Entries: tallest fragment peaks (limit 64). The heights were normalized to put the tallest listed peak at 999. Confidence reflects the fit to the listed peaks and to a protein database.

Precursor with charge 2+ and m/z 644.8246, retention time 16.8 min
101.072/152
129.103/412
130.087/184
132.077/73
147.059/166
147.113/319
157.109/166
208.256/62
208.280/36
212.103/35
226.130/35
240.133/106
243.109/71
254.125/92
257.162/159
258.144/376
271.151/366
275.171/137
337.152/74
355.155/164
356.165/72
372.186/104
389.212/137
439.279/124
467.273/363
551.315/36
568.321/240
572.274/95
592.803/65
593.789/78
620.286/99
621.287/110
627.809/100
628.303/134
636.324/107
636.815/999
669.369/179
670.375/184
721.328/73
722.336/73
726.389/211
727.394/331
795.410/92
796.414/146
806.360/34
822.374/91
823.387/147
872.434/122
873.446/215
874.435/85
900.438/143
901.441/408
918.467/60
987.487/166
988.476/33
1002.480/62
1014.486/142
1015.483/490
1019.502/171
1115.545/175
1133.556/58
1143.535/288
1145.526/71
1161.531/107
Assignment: RNPVTTGC(+71.04)NQK - 0.90
Modifications: propionamide on C8
Elemental formula: C51H89N19O18S
Mass error: -0.6 ppm
Explained intensity: 39%
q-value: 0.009
Neutral mass: 1287.635 Da
Marked peaks: y1 at 147.11; y2 at 275.17; y3 at 389.21; y5 at 620.29; y6 at 721.33; y7 at 822.37; b2 at 271.15; b4 at 467.27; b5 at 568.32; b6 at 669.37; b7 at 726.39; b8 at 900.44; b9 at 1014.49; y1-H2O at 129.10; y1-NH3 at 130.09; y2-H2O at 257.16; y2-NH3 at 258.14; y3-NH3 at 372.19; b2-NH3 at 254.13; a4 at 439.28; immonium Q at 101.07

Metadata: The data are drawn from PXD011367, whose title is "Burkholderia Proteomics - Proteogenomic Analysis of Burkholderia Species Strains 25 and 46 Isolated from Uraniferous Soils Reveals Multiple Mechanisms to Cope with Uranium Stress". In terms of species, the sample is from Burkholderia sp. H5.7(2011). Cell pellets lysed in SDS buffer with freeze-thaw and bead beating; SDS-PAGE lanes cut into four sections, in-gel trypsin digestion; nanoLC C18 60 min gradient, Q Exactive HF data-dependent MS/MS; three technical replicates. The digesting enzyme was trypsin.